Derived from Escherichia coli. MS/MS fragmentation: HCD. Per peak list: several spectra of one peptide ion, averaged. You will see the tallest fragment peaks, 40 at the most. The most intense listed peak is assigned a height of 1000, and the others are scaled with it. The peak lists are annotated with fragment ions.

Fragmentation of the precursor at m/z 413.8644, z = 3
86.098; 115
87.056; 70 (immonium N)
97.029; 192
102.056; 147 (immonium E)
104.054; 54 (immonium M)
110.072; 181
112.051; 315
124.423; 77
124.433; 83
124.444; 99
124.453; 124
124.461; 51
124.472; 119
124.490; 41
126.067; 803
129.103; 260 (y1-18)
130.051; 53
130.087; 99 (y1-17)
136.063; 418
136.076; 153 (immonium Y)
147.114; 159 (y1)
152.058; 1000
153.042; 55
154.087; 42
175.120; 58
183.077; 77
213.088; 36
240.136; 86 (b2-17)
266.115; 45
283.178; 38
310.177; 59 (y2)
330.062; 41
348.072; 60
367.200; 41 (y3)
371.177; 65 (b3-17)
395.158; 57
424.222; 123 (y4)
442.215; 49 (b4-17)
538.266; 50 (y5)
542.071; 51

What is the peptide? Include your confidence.
1) QKMAENNGGYK (confidence 0.99)

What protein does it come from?
Fructose-bisphosphate aldolase class 1 (fbaB, P0A991), residues 238 to 248.

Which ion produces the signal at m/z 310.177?
m/z 310.177 is labelled y2, which refers to the last 2 residues (YK), charge 1+.

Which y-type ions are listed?
y1, y2, y3, y4 and y5.